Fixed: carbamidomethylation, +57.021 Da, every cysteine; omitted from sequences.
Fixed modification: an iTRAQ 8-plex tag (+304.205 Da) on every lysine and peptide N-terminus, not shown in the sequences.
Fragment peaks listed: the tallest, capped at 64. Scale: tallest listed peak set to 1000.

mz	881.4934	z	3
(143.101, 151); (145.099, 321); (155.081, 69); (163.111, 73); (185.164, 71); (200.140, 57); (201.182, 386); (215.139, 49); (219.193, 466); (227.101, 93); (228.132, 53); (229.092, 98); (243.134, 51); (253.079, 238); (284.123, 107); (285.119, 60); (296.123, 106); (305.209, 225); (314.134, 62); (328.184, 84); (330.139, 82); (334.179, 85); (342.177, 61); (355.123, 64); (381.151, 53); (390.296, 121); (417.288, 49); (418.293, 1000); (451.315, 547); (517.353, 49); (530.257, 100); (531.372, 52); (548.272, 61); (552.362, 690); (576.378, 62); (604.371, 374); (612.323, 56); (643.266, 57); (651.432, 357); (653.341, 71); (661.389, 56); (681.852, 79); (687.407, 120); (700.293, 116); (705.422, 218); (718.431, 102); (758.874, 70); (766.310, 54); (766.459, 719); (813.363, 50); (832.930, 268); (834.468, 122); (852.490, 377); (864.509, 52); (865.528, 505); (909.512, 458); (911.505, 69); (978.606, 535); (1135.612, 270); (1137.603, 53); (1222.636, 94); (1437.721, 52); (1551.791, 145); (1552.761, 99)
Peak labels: 451.32 (y1 +K) | 552.36 (y2 +T) | 651.43 (y3 +V) | 766.46 (y4 +D) | 865.53 (y5 +V) | 978.61 (y6 +L) | 418.29 (b1 +I) | 604.37 (b2 +W) | 705.42 (b3 +T) | 852.49 (b4 +F) | 909.51 (b5 +G) | 1135.61 (b7 +PE) | 1222.64 (b8 +S) | 1437.72 (b11 +TGG) | 1551.79 (b12 +N) | 687.41 (b3-H2O) | 834.47 (b4-H2O) | 390.30 (a1) | 576.38 (a2) | 155.08 (int GP) | 200.14 (int NI-CO) | 227.10 (int PE) | 228.13 (int NI) | 229.09 (int GGN) | 284.12 (int GPE) | 296.12 (int PES-H2O) | 314.13 (int PES) | 328.18 (int LVD) | 330.14 (int TGGN) | 342.18 (int GGNI) | 305.21 (intact tag)
First choice: IWTFGPESTGGNILVDVTK [confident]
Modified residues: only the fixed ones
Chemical formula: C107[13C]14H192N28[15N]2O35
Precursor error: +0.3 ppm
Matched intensity: 68%
Bonds covered: 15 of 18
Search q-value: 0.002
Residues the ladder does not order: P6-E7, T9-G11

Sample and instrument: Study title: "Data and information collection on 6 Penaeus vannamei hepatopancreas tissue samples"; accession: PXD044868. Organism: Penaeus vannamei. The protein sample was treated with trypsin for digestion. The mass spectrometer was Q Exactive HF.